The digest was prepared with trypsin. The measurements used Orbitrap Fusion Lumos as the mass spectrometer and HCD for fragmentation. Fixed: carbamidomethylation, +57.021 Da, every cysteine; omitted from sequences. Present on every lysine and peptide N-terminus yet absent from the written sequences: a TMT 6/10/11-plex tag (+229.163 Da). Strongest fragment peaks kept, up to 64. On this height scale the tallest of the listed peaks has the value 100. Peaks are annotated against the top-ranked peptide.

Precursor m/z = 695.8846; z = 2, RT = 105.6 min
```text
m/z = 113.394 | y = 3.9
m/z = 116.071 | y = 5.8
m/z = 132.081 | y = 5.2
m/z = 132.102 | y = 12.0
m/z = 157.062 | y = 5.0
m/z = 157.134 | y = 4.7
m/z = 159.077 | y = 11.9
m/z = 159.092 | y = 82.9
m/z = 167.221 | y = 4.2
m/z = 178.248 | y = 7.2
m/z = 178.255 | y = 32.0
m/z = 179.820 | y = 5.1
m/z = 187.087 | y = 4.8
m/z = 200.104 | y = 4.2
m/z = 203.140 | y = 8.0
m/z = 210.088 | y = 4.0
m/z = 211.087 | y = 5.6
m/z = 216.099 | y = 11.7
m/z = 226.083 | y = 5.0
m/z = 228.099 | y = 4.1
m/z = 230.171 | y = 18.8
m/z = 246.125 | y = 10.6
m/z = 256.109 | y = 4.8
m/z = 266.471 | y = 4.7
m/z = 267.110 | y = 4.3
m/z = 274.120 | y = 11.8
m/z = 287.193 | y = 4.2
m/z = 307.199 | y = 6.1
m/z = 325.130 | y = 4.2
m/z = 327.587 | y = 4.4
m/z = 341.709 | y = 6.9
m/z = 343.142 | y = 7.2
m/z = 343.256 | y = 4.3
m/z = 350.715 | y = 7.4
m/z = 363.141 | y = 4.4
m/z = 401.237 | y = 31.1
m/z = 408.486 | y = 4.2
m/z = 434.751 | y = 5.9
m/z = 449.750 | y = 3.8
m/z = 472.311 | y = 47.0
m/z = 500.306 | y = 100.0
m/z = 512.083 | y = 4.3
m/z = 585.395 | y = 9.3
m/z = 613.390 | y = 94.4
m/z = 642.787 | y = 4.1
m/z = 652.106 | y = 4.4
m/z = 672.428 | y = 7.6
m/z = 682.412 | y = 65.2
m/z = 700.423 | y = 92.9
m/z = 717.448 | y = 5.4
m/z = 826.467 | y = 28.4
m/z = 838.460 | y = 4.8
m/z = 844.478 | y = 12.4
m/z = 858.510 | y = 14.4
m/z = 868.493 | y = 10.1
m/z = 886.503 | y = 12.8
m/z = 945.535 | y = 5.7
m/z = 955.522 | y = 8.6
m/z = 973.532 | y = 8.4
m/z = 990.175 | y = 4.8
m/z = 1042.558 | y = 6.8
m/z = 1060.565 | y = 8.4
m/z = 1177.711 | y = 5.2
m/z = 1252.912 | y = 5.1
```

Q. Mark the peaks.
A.
- y(1) +L, 132.10
- y(2) +A, 203.14
- b(1) +G, 287.19
- b(2) +N, 401.24
- b(3) +V, 500.31
- b(4) +I, 613.39
- b(5) +S, 700.42
- b(6) +W, 886.50
- b(7) +S, 973.53
- b(8) +S, 1060.57
- b(5)-H2O, 682.41
- b(6)-H2O, 868.49
- b(7)-H2O, 955.52
- b(8)-H2O, 1042.56
- a(3), 472.31
- a(4), 585.40
- a(5), 672.43
- a(6), 858.51
- a(7), 945.54
- internal SA, 159.08
- internal AGA, 200.10
- internal SAG, 216.10
- internal SW-CO, 246.13
- internal SW-H2O, 256.11
- internal SW, 274.12
- imm W, 159.09
- whole tag, 230.17

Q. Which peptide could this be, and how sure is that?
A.
1) GNVISWSSAGAL (0.99)

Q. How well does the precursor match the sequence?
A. A theoretical m/z of 695.8800 puts the error at +6.6 ppm.

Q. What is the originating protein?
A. Small ribosomal subunit protein uS11 (rpsK, B8G1Z2), residues 39 to 50.